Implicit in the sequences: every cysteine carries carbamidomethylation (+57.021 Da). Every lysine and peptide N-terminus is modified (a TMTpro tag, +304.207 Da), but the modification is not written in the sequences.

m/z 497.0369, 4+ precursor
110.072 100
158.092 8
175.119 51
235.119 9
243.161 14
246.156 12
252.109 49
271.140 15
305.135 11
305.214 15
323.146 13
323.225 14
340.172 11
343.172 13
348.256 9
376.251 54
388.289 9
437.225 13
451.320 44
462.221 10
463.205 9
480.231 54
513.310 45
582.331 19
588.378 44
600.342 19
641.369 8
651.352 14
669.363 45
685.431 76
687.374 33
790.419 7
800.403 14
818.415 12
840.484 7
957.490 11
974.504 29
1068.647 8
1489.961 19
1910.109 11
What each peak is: y(1) at 451.320, y(2) at 588.378, y(3) at 685.431, y(7) at 1068.647, b(1) at 376.251, b(2) at 513.310, b(3) at 600.342, b(4) at 687.374, b(5) at 818.415, b(7) at 974.504, y(9)-NH3 2+ at 641.369, b(3)-H2O at 582.331, b(4)-H2O at 669.363, b(5)-H2O at 800.403, a(1) at 348.256, a(5) at 790.419, internal PH at 235.119, internal GVN at 271.140, immonium H at 110.072, tag ion at 305.214
Candidate: AHSSMVGVNLPHK
Probability correct: 99%
Lower-ranked matches: none
Modifications: only the fixed ones
Elemental formula: C75[13C]14H147N21[15N]4O23S
Error: +0.6 ppm
Bond coverage: 10 of 12
Taxon: Python bivittatus
Measured neutral mass: 1984.118 Da
Order not fixed by the main ion series: V8-L10

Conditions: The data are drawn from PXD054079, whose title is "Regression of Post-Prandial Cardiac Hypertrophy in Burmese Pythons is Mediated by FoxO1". Sample organism: Python bivittatus. Sample details: material: heart ventricle tissue; mixed: pooled feeding timepoints (TMT multiplex). Digested with trypsin. Data acquired on Q Exactive HF-X. Fragment peaks have been charge-reduced to 1+ wherever their charge could be determined.